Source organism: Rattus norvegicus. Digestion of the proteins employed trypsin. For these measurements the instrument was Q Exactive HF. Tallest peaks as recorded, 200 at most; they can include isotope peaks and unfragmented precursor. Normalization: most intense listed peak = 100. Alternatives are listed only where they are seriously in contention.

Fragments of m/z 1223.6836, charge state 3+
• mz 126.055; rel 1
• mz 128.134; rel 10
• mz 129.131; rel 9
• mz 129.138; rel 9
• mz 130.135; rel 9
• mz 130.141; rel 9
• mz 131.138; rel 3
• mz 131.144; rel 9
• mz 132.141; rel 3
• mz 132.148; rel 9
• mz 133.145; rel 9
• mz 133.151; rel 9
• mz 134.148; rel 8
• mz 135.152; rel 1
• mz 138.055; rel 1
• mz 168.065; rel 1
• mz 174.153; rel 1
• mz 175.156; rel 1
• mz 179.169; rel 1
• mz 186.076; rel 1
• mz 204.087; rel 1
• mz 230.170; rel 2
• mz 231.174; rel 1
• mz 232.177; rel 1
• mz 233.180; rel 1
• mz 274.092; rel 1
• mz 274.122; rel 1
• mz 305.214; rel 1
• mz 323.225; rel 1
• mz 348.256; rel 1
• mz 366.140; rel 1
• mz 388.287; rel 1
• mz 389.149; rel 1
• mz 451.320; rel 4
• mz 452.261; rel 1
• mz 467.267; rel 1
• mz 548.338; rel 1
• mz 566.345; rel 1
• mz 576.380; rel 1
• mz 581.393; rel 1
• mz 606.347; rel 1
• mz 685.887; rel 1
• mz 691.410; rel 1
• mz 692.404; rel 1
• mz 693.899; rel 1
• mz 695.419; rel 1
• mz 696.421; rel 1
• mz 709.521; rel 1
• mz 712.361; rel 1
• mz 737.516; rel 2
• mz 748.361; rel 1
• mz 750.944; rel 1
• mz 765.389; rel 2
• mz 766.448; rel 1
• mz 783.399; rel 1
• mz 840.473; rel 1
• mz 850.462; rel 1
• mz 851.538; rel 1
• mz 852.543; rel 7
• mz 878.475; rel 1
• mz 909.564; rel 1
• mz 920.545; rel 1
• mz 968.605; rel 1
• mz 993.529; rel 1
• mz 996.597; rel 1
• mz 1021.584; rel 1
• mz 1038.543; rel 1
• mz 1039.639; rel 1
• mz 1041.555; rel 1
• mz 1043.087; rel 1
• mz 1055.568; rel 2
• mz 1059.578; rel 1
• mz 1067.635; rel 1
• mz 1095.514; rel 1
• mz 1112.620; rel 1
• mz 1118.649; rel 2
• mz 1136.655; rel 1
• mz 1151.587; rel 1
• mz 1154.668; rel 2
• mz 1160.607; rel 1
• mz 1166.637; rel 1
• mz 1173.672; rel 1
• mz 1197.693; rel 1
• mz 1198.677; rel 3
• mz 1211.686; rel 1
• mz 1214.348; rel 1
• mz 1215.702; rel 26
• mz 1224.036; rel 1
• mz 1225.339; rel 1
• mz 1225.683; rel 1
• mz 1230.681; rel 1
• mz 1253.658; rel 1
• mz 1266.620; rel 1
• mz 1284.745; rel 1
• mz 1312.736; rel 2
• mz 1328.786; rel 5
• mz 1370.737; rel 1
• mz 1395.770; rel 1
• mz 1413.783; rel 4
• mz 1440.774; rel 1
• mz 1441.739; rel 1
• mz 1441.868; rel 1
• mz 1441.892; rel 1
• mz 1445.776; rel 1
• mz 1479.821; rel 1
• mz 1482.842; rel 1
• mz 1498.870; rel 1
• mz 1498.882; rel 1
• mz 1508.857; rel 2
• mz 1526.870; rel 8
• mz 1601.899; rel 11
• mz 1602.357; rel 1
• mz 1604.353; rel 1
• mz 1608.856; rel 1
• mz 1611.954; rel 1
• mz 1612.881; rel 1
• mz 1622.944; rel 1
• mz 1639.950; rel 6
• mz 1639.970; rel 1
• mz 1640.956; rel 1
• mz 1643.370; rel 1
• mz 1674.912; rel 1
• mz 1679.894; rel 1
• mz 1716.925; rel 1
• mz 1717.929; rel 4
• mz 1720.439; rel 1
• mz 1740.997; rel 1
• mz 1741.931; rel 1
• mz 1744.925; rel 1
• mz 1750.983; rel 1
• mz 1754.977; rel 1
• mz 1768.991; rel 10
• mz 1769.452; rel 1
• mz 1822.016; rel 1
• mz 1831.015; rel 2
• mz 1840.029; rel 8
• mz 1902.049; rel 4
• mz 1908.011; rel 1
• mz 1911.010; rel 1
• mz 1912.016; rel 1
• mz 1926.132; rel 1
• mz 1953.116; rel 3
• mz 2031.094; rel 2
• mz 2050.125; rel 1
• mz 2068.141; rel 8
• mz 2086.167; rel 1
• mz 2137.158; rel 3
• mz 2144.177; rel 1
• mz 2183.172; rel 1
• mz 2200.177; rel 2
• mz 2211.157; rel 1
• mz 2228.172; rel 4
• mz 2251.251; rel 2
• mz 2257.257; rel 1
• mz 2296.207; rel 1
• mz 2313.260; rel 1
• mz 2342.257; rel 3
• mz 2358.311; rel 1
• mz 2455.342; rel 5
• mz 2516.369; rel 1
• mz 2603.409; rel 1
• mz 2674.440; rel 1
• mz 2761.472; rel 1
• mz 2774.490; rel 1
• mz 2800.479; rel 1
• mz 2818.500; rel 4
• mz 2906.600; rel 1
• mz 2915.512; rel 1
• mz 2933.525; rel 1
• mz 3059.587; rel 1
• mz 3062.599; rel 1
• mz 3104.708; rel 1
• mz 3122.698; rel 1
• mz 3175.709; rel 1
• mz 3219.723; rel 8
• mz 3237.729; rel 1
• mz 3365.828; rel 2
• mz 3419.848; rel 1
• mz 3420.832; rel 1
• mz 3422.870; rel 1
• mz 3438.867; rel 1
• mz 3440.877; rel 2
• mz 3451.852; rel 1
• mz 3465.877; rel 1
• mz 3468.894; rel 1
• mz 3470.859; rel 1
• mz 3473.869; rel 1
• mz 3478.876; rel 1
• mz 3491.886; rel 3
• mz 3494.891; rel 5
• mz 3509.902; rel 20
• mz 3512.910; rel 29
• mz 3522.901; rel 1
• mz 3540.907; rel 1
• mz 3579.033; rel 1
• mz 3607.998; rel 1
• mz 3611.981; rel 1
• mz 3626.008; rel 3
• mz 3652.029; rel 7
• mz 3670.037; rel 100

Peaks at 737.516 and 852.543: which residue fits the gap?
That is a gap of 115.027, so it matches aspartate (D) (residue mass 115.027).

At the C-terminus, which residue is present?
Lysine [K].

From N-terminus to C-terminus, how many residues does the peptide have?
26 amino acid residues.

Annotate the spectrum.
451.320: y1 +K[TMTpro]; 566.345: y2 +D; 920.545: y5 +RPT; 1118.649: y7 +PT; 1215.702: y8 +P; 1328.786: y9 +L; 1441.868: y10 +I; 1601.899: y11 +C[Carbamidomethyl]; 1716.925: y12 +D; 737.516: b1 +[TMTpro]-K[TMTpro]; 852.543: b2 +D; 909.564: b3 +G; 996.597: b4 +S; 1067.635: b5 +A; 1154.668: b6 +S; 1211.686: b7 +G; 606.347: b7(2+); 1312.736: b8 +T; 1413.783: b9 +T; 1526.870: b10 +L; 1639.950: b11 +L; 1768.991: b12 +E; 1840.029: b13 +A; 1953.116: b14 +L; 2068.141: b15 +D; 2228.172: b16 +C[Carbamidomethyl]; 548.338: y2-H2O; 452.261: y5-NH3(2+); 1197.693: y8-H2O; 1198.677: y8-NH3; 850.462: y12-NH3(2+); 2800.479: y24-NH3; 2915.512: y25-NH3; 1136.655: b6-H2O; 1395.770: b9-H2O; 1508.857: b10-H2O; 1750.983: b12-H2O; 1822.016: b13-H2O; 2050.125: b15-H2O; 2211.157: b16-NH3; 709.521: a1; 968.605: a4; 1039.639: a5; 1284.745: a8; 1498.870: a10; 1611.954: a11; 1740.997: a12; 2200.177: a16; 389.149: int. LDC[Carbamidomethyl]; 305.214: whole tag; 128.134: reporter; 129.131: reporter; 129.138: reporter; 130.135: reporter; 130.141: reporter; 131.138: reporter; 131.144: reporter; 132.141: reporter; 132.148: reporter; 133.145: reporter; 133.151: reporter; 134.148: reporter; 135.152: reporter; 1640.956: b11+i

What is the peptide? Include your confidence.
[TMTpro]-K[TMTpro]DGSASGTTLLEALDC[Carbamidomethyl]ILPPTRPTDK[TMTpro]
Confidence: 99%

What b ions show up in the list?
b1, b2, b3, b4, b5, b6, b7, b8, b9, b10, b11, b12, b13, b14, b15 and b16.

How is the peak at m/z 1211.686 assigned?
The ion b7 gives the peak at m/z 1211.686; it corresponds to the first 7 residues (KDGSASG), charge 1+.

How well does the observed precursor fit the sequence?
Error +0.4 ppm vs. calculated m/z 1223.6832.